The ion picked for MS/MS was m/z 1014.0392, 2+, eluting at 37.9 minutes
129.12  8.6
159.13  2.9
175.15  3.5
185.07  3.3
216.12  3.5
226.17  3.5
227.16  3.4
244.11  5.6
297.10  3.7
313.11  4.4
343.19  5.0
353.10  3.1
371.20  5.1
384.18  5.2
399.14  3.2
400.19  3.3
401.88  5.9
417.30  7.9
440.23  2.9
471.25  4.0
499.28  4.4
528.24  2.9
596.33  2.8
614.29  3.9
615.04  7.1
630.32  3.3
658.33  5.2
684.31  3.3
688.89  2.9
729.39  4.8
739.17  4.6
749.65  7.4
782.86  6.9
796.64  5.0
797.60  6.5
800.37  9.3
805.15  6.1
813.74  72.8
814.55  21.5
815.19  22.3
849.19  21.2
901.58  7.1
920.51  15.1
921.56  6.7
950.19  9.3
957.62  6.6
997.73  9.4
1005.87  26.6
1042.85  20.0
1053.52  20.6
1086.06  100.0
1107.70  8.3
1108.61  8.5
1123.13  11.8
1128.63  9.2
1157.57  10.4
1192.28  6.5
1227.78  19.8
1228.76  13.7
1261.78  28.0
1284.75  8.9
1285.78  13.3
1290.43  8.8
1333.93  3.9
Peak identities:
y8: 920.51
y11 +PPI: 1227.78
y12 +G: 1284.75
y15^2 +PPF: 813.74
y16^2 +A: 849.19
b2 +SK: 216.12
b5 +DAP: 499.28
b6 +P: 596.33
b8 +FG: 800.37
b11 +PPI: 1107.70
y1-H2O: 129.12
b3-H2O: 313.11
b4-H2O: 384.18
a5: 471.25
prec-NH3^2: 1005.87
y8 M+1: 921.56
y11 M+1: 1228.76
Putative peptide: SKDAPPFGPPIPNGTTFRK (almost certain, 99%)
PTMs: none; Formula: C93H143N25O26; Monoisotopic mass: 2026.0636 Da; From protein: Signal-induced proliferation-associated 1-like protein 3 (Sipa1l3, G3X9J0); Position in protein: 764-782; Measured neutral mass: 2026.064 Da; Order not fixed by the main ion series: S1-K2, P9-I11, P12-K19

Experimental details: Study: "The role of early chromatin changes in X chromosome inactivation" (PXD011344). Sample organism: Mus musculus. Sample conditions: strain: TX1072 female embryonic stem cell line or derived clone; material: embryonic stem cell nuclear extract; extract: anti-FLAG immunoprecipitation, on-bead digest. The proteins had been digested by trypsin. How were the spectra acquired? On Orbitrap Fusion, using HCD. MS2 resolution: low (0.5 m/z tolerance).